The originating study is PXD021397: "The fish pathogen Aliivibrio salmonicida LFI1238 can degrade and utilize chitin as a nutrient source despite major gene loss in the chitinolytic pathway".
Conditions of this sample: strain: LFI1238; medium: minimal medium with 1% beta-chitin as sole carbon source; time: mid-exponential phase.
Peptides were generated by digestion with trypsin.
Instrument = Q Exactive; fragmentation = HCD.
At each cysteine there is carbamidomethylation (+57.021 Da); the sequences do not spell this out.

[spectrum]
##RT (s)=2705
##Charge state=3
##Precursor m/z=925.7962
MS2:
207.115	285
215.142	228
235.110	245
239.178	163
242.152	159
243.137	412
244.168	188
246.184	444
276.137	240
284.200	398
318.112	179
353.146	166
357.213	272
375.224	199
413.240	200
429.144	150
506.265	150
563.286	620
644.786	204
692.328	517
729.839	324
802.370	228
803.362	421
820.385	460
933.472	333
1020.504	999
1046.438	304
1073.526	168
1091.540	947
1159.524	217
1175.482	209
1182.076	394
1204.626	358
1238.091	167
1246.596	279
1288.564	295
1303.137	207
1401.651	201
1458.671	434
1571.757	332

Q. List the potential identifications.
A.
1) AVIESENSVERDELLASLQEGMEVK: 99%

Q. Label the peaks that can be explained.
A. 242.152 = internal LQ; 243.137 = internal IE; 246.184 = y2+; 284.200 = b3+; 318.112 = internal EGM; 357.213 = y3-H2O+; 375.224 = y3+; 413.240 = b4+; 506.265 = y4+; 563.286 = y5+; 692.328 = y6+; 729.839 = b13++; 802.370 = y7-H2O+; 803.362 = y7-NH3+; 820.385 = y7+; 933.472 = y8+; 1020.504 = y9+; 1073.526 = y10-H2O+; 1091.540 = y10+; 1182.076 = y21++; 1204.626 = y11+; 1238.091 = y22-NH3++; 1246.596 = y22++; 1303.137 = y23++; 1458.671 = b13+; 1571.757 = b14+